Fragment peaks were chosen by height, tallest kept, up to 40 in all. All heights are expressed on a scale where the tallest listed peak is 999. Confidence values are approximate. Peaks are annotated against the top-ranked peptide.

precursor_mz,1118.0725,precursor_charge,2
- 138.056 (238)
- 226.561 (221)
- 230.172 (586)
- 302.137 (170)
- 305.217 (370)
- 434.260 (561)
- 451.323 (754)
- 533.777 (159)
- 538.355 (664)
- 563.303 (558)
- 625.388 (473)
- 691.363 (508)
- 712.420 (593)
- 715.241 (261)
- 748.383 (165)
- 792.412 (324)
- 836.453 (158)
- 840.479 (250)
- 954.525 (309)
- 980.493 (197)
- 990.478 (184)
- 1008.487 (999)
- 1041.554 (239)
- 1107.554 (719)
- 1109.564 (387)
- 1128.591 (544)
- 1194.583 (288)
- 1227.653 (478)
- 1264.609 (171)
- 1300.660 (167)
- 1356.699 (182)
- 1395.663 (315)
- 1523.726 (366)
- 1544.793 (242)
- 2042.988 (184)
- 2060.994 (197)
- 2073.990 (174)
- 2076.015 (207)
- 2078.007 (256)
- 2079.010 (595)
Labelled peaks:
305.217,whole tag
434.260,b_1
451.323,y_1
538.355,y_2
563.303,b_2
625.388,y_3
691.363,b_3
712.420,y_4
792.412,b_4
840.479,y_5
954.525,y_6
980.493,a_6
990.478,b_6-H2O
1008.487,b_6
1041.554,y_7
1107.554,b_7
1109.564,prec-NH3^2
1128.591,y_8
1194.583,b_8
1227.653,y_9
1356.699,y_10
1395.663,b_10
1523.726,b_11
1544.793,y_12
Likeliest peptide: [TMTpro]-EEQTSEVSSNQSSSK[TMTpro]
Assignment confidence: very high, 99%
Molecular formula: C78[13C]14H153N21[15N]4O38
Precursor mass error: +6.5 ppm
Matched intensity: 73%
Organism: Mus musculus
Precursor neutral mass: 2234.130 Da

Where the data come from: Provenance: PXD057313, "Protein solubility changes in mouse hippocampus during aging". Organism of origin: Mus musculus. Experimental condition: run type: fraction series; material: hippocampus; fraction: 20. Protein digestion was performed with trypsin. The instrument in this experiment was Orbitrap Exploris 480; ions were fragmented by HCD.